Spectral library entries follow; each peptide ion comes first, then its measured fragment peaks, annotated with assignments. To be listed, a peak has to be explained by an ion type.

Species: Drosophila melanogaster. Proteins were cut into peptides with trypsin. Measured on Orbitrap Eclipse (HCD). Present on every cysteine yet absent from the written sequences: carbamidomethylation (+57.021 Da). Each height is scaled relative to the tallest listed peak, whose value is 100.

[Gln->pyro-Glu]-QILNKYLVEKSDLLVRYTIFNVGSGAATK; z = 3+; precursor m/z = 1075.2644
228.1342 : 19 internal LN
230.1498 : 9 y2-H2O
240.1339 : 7 internal EK-H2O
243.1449 : 27 internal NK
248.1602 : 43 y2
258.1451 : 11 internal EK
277.1552 : 8 internal YL
319.1976 : 31 y3
338.2075 : 17 b3
356.2303 : 8 internal LNK
390.2351 : 9 y4
447.2562 : 19 y5
452.2505 : 11 b4
519.2925 : 8 internal LNKY
534.2885 : 16 y6
563.3188 : 17 b5-NH3
580.3448 : 12 b5
591.3098 : 41 y7
690.3776 : 13 y8
715.4126 : 14 a6
725.3961 : 25 b6-H2O
743.4075 : 59 b6
804.4186 : 16 y9
828.4946 : 7 a7
856.4913 : 25 b7
905.5137 : 32 y17^2+
951.4898 : 19 y10
955.5580 : 11 b8
1006.5404 : 13 y19^2+
1007.0436 : 26 y19^2+ isotope
1061.5813 : 10 y20-H2O^2+
1064.5741 : 15 y11
1069.5874 : 28 precursor-NH3^3+
1126.1072 : 7 y21-H2O^2+
1135.1119 : 28 y21^2+
1135.6125 : 59 y21^2+ isotope
1184.6444 : 47 y22^2+
1210.6729 : 7 b20^2+
1211.1830 : 13 b20^2+ isotope
1232.6825 : 10 y23-NH3^2+
1241.1873 : 50 y23^2+
1241.6888 : 84 y23^2+ isotope
1267.7047 : 11 b21^2+
1268.2037 : 32 b21^2+ isotope
1314.2144 : 16 y24-NH3^2+
1322.7175 : 47 y24^2+
1323.2208 : 100 y24^2+ isotope
1414.7609 : 14 b12
1488.8138 : 7 b27^2+
1678.9329 : 8 y16-H2O
Assignment confidence: 0.99

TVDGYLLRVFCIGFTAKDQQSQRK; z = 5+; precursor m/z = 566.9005
171.1129 : 6 internal IG
173.1283 : 100 a2
200.1392 : 12 internal AK
201.1232 : 21 b2
244.1291 : 10 internal KD
297.1560 : 5 y7^3+
315.1664 : 7 internal AKD
336.1188 : 16 internal DGY
509.2754 : 8 y8^2+
518.3047 : 6 y4
544.7932 : 12 y9^2+
595.3172 : 30 y10^2+
668.8512 : 14 y11^2+
688.8530 : 8 y12-NH3^2+
690.3609 : 5 y17^3+
697.3614 : 63 y12^2+
728.0550 : 31 y18^3+
753.9023 : 19 y13^2+
765.7492 : 31 y19^3+
774.4224 : 13 y6
820.1035 : 9 y20^3+
833.9192 : 6 y14^2+
834.4216 : 9 y14^2+ isotope
889.4467 : 18 y7
1017.5452 : 8 y8
1088.5762 : 6 y9
Assignment confidence: 0.99